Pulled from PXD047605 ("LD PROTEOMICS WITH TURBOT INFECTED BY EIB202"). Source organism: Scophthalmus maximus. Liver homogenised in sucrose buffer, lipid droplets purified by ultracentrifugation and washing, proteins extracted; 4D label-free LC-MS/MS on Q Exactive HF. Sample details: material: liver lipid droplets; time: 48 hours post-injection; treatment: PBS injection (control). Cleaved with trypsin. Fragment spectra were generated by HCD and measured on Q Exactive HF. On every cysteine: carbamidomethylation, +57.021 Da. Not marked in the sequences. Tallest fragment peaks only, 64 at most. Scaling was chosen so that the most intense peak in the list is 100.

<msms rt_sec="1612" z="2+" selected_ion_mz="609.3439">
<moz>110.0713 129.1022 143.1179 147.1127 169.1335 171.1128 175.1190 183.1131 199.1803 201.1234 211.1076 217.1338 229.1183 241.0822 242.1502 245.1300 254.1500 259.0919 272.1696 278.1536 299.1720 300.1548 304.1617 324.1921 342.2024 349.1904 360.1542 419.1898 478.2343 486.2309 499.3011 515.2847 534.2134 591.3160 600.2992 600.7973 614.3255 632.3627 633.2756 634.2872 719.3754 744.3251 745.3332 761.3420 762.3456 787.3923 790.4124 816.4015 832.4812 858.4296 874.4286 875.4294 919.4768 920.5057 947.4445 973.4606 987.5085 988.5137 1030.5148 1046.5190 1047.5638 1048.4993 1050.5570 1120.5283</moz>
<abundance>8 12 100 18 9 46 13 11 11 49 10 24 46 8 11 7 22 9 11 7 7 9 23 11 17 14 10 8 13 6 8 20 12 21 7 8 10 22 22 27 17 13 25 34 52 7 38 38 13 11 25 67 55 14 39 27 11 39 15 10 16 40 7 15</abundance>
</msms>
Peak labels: 147.1127 (y(1)); 632.3627 (y(6)); 832.4812 (y(8)); 1047.5638 (y(10)); 171.1128 (b(2)); 299.1720 (b(3)); 129.1022 (y(1)-H2O); 515.2847 (y(10)-H2O(2+)); 143.1179 (a(2))
Likeliest peptide: AVQSSLGEVSLK, probability 0.90
Modified residues: none; Elemental formula: C52H92N14O19; Explained intensity: 19%; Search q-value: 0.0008; Neutral mass: 1216.673 Da
Likely co-fragmented peptide: EVLLQVDDER/2 at m/z 608.31, with 175.1190 (y(1)); 229.1183 (b(2)); 304.1617 (y(2)); 342.2024 (b(3)); 419.1898 (y(3)); 534.2134 (y(4)); 761.3420 (y(6)); 874.4286 (y(7)); 987.5085 (y(8))